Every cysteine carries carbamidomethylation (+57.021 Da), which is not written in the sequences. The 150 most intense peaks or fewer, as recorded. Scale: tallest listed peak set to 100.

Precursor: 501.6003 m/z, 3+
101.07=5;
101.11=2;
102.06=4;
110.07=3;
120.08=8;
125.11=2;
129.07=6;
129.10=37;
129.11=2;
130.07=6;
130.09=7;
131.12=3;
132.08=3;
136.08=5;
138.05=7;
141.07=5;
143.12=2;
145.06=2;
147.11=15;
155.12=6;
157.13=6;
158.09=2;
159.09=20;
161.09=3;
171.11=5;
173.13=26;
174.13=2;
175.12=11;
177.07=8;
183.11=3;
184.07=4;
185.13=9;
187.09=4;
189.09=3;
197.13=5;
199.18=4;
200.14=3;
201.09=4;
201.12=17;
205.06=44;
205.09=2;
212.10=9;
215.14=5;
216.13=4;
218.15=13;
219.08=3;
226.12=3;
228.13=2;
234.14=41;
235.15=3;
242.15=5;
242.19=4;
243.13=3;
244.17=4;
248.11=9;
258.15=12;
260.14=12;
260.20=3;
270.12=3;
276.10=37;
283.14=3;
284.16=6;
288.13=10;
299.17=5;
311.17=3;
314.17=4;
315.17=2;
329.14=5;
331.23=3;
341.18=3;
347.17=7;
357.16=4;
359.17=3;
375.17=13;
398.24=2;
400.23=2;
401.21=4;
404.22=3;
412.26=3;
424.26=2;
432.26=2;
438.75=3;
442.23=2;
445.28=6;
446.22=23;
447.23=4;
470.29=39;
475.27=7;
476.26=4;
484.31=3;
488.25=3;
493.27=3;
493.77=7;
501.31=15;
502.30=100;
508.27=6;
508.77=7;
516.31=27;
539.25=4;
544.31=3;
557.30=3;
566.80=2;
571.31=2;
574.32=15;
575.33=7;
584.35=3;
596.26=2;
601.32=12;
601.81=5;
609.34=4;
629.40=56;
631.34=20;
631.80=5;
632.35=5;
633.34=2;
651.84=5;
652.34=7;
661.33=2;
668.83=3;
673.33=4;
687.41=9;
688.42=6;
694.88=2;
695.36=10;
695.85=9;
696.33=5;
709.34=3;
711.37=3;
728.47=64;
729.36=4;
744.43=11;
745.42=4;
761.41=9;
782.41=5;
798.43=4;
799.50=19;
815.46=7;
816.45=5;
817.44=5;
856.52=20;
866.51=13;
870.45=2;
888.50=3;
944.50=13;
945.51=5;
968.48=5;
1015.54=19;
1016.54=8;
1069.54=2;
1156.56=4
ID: LSTWAEQIKPDSK
Confidence in the match: near certain
Lower-ranked matches: -
Modified residues: none
Molecular formula: C67H107N17O22
Calculated mass: 1501.7777 Da
Precursor error: +0.9 ppm
Explained intensity: 31%
Cleavages seen: 11 of 12
Order not shown by the fragments: P10-D11
Annotation:
101.07 Q immonium
101.11 K immonium
102.06 E immonium
129.10 y1-H2O
130.09 y1-NH3
147.11 y1
159.09 W immonium
173.13 a2
174.13 a2 13C
183.11 b2-H2O
201.12 b2
216.13 y2-H2O
234.14 y2
235.15 y2 13C
284.16 b3-H2O
329.14 int(AEQ)
341.18 int(KPD)
359.17 int(TWA)
401.21 y10+++
442.23 int(AEQI)
446.22 y4
447.23 y4 13C
488.25 b4
508.27 y9++
508.77 y9++ 13C
557.30 y5-NH3
574.32 y5
575.33 y5 13C
601.32 y10++
601.81 y10++ 13C
651.84 y11++
652.34 y11++ 13C
687.41 y6
688.42 y6 13C
695.36 y12++
695.85 y12++ 13C
798.43 y7-NH3
815.46 y7
944.50 y8
945.51 y8 13C
1015.54 y9
1016.54 y9 13C
Likely interfering peptide: M[Oxidation]GAVLANIAK (2+), giving b2 205.06, y2 218.15, b3 276.10, y3 331.23, b4 375.17, y4 445.28, y5 516.31, y6 629.40, b7 673.33, y7 728.47, y8 799.50, y9 856.52

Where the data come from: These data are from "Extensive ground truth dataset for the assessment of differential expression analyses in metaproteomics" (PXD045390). Digestion: trypsin. Precursors were fragmented using HCD; instrument: Orbitrap Exploris 480.